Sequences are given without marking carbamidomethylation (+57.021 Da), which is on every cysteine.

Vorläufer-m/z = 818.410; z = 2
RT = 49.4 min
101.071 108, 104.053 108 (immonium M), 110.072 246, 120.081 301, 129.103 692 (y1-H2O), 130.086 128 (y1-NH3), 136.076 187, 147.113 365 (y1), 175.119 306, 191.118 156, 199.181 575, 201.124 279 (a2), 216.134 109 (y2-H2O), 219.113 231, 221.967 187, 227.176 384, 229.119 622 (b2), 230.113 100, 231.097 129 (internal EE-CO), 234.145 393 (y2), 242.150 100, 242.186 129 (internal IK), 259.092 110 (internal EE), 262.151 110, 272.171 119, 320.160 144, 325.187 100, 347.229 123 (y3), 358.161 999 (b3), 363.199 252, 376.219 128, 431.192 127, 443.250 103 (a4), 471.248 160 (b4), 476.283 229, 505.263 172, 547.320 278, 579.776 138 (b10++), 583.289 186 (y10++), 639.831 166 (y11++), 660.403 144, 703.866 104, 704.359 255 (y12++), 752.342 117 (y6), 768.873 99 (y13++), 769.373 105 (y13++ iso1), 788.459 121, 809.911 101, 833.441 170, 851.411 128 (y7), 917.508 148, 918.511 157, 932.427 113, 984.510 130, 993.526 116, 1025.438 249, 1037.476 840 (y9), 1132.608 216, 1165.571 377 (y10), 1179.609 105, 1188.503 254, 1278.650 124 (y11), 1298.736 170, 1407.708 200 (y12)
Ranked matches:
1. VEEIKGEVCNMISK | 99%
Modified residues: only the fixed ones; Calculated mass: 1634.8008 Da; Cleavages seen: 11 of 13; Protein: Centromere/kinetochore protein zw10 homolog (ZW10, O43264); Position in protein: 31-44; Species: Homo sapiens; Observed mass: 1634.805 Da

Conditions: The sample was prepared from Homo sapiens. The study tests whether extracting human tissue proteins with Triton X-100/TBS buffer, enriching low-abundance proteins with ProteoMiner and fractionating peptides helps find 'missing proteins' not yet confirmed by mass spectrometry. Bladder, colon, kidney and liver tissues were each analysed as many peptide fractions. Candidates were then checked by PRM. Recorded for this sample: material: bladder tissue; method: LC-MS/MS, Q Exactive HF. The enzyme used for digestion was trypsin. The technique used to fragment the peptides was HCD.